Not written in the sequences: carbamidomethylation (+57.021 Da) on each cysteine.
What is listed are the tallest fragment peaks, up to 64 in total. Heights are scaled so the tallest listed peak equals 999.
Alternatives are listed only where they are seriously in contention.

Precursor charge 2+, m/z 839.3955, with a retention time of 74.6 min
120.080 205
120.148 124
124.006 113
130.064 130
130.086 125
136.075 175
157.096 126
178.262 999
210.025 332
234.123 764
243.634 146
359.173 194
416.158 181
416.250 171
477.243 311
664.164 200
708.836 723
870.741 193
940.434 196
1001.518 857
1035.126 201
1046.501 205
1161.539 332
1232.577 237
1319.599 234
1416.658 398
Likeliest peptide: NFPSACPQWLWGSK (highly likely)
Modifications: only the fixed ones | Precursor mass error: -0.3 ppm | Intensity explained: 58% | Bonds covered: 6 of 13 | Neutral mass: 1676.776 Da
Labelled peaks:
- y8, 1001.518
- a2, 234.123
- y12^2, 708.836
- y12, 1416.658
- y9, 1161.539
- y4, 477.243
- y10, 1232.577
- y11, 1319.599
- imm F, 120.080
- b3, 359.173
- internal PSAC, 416.158
- y1-NH3, 130.086

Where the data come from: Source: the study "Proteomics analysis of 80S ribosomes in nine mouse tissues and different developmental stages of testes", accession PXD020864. Species of origin: Mus musculus. 80S monosomes isolated; proteins extracted in urea buffer, trypsin digested, desalted on tC18 Sep-Pak; nanoLC (Easy-nLC 1200, PepMap C18 trap and 25 cm analytical column) coupled to Orbitrap Fusion Lumos. Recorded for this sample: material: liver; time: adult; extract: 80S ribosome (monosome) proteins. The digest was prepared with trypsin. The instrument was Orbitrap Fusion Lumos, and the fragmentation method was HCD.